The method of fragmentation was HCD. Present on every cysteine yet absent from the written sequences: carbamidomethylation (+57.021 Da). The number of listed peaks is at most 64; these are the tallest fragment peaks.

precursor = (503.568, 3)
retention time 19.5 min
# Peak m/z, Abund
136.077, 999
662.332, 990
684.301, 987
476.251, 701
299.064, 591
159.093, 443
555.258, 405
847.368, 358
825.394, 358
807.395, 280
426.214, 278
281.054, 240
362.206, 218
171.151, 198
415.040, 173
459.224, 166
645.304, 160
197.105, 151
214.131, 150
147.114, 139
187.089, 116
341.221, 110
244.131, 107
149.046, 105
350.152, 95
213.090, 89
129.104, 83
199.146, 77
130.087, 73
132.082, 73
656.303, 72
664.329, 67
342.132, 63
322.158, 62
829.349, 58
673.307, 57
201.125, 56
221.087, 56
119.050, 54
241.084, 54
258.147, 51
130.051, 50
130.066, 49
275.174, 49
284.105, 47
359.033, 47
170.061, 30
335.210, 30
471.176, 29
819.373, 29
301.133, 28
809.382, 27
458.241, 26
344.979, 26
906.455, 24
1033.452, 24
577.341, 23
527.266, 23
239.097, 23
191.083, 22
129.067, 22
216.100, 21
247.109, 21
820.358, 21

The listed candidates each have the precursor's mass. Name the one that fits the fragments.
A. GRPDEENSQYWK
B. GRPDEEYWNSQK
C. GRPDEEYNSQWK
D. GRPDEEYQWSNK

GRPDEEYWNSQK, candidate B. Looking at matched b and y ions, we get 6 for A, 12 for B, 8 for C and 8 for D.

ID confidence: 0.99
Explained peaks:
129.104  y1-H2O
130.087  y1-NH3
136.077  imm(Y)
147.114  y1
159.093  imm(W)
197.105  b2-NH3
213.090  internal PD
214.131  b2
216.100  internal SQ
258.147  y2-NH3
275.174  y2
301.133  internal WN
322.158  internal YW-CO
342.132  internal PDE
350.152  internal YW
362.206  y3
426.214  b4
458.241  y4-H2O
459.224  y4-NH3
471.176  internal PDEE
476.251  y4
527.266  a5
555.258  b5
645.304  y5-NH3
656.303  a6
662.332  y5
684.301  b6
819.373  a7
825.394  y6
829.349  b7-H2O
847.368  b7
1033.452  b8